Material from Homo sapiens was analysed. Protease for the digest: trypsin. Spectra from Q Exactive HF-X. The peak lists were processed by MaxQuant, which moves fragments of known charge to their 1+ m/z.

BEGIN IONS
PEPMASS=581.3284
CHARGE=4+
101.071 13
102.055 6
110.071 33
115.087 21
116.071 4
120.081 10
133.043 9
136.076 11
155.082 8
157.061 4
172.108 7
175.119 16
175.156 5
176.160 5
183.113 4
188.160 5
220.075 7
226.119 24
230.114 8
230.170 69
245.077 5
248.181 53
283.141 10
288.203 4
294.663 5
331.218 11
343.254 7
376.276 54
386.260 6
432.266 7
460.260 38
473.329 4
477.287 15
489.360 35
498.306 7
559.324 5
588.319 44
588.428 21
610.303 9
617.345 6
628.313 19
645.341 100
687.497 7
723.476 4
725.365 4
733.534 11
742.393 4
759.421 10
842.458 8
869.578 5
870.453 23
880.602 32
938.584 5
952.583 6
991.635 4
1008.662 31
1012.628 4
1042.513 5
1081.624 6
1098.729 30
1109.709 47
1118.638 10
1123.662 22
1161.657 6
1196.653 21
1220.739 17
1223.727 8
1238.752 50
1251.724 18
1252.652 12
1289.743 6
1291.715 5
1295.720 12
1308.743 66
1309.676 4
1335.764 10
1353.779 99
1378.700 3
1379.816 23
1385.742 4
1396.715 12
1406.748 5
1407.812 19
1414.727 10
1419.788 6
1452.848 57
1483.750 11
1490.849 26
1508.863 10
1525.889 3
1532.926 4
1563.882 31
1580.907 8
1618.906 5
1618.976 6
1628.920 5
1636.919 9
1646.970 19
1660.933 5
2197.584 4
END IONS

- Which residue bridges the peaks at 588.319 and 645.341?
  The distance between the peaks is 57.022, which fits the residue mass of glycine (G), 57.021.

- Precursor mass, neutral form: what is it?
  It comes to 2321.284 Da, via (m/z − 1.00728) × 4.

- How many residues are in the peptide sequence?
  14 residues.

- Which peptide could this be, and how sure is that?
  1. [TMT6plex]-TEQGPQVDETQFK[TMT6plex]K[TMT6plex]: 0.99

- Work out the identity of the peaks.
  Imm-Q	101.071
Imm-E	102.055
Imm-F	120.081
int GP	155.082
int PQ	226.119
int TQ	230.114
tag ion	230.170
int DE	245.077
int QGP	283.141
b1	331.218
y1	376.276
a2	432.266
b2	460.260
b3	588.319
a4	617.345
b4-NH3	628.313
b4	645.341
b5-NH3	725.365
y2	733.534
b5	742.393
a6	842.458
b6	870.453
y3	880.602
y4-NH3	991.635
y4	1008.662
y5	1109.709
prec(2+)	1161.657
y6-H2O	1220.739
y6	1238.752
y7-H2O	1335.764
y7	1353.779
y8	1452.848
y9-NH3	1563.882
y9	1580.907
y10-NH3	1660.933